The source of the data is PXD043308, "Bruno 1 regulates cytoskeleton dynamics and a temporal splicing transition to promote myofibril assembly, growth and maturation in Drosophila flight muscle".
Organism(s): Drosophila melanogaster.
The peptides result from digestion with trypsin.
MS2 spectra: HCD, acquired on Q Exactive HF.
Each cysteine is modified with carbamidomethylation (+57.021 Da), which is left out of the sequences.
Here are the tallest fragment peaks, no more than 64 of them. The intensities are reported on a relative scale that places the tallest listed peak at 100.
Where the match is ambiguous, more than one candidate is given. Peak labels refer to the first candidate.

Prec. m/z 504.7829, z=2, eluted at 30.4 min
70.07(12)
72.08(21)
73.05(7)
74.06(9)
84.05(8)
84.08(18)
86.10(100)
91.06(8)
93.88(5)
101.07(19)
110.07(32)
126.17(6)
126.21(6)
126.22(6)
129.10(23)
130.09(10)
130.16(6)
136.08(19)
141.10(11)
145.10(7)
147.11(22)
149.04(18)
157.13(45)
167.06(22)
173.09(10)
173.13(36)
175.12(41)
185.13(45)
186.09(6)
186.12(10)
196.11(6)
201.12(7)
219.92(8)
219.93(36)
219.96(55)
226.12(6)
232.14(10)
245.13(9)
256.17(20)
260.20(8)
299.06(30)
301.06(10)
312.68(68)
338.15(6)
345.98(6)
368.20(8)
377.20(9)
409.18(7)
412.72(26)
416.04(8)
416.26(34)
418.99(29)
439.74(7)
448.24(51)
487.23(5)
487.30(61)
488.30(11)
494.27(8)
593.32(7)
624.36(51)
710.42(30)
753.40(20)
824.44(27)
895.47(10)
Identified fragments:
  175.12 y1 +R
  232.14 y2 +G
  416.26 y4 +AI
  487.30 y5 +A
  624.36 y6 +H
  312.68 y6 2+
  753.40 y7 +E
  377.20 y7 2+
  824.44 y8 +A
  412.72 y8 2+
  895.47 y9 +A
  448.24 y9 2+
  185.13 b2 +IA
  256.17 b3 +A
  368.20 y7-H2O 2+
  157.13 a2
  338.15 int AEH
  409.18 int AAEH
  84.05 imm(E-H2O)
  86.10 imm(L/I)
  110.07 imm(H)
Peptide call: IAAEHAAIGR
Chance of being right: 0.99
Modified residues: none
Monoisotopic mass: 1007.5512 Da
Intensity explained: 53%
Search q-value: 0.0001